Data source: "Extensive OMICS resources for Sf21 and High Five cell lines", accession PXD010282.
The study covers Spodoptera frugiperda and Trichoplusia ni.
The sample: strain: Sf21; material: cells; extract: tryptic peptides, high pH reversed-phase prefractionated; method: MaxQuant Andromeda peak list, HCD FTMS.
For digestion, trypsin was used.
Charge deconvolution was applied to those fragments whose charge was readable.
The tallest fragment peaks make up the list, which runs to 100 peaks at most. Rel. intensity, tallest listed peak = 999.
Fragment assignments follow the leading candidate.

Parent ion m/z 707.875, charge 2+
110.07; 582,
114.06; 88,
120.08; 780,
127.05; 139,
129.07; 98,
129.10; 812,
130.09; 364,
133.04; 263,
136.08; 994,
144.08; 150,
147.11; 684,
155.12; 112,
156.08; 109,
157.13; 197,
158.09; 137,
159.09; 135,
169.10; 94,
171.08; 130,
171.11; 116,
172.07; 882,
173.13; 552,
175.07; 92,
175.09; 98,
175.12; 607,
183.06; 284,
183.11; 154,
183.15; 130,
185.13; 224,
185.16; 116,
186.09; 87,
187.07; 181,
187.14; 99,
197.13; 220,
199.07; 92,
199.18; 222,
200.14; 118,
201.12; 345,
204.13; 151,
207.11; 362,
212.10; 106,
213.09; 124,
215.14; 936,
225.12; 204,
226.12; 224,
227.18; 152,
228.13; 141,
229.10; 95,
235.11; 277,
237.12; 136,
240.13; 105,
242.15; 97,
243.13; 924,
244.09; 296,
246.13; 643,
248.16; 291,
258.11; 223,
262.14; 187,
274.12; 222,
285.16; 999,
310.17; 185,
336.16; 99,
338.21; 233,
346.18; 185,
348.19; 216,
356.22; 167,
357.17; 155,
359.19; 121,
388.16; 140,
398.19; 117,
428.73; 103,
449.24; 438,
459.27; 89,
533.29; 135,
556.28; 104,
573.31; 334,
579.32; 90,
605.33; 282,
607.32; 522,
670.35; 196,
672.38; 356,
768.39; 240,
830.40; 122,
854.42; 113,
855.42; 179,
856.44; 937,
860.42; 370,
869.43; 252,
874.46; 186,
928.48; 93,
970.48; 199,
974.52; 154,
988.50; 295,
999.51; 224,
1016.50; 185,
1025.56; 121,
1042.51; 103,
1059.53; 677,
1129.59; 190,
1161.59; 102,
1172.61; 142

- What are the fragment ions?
  158.09 y1-NH3+, 159.09 imm. W, 175.12 y1+, 215.14 a2+, 225.12 b2-H2O+, 243.13 b2+, 285.16 internal NLG, 338.21 b3-H2O+, 346.18 y3+, 356.22 b3+, 388.16 internal ANW[Oxidation], 459.27 y4+, 556.28 y5-NH3+, 573.31 y5+, 672.38 y6+, 874.46 y7+, 988.50 y8+, 1042.51 y9-NH3+, 1059.53 y9+, 1172.61 y10+

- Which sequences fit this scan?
    ELIANW[Oxidation]VNLGNR: 90%

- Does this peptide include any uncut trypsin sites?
  None present.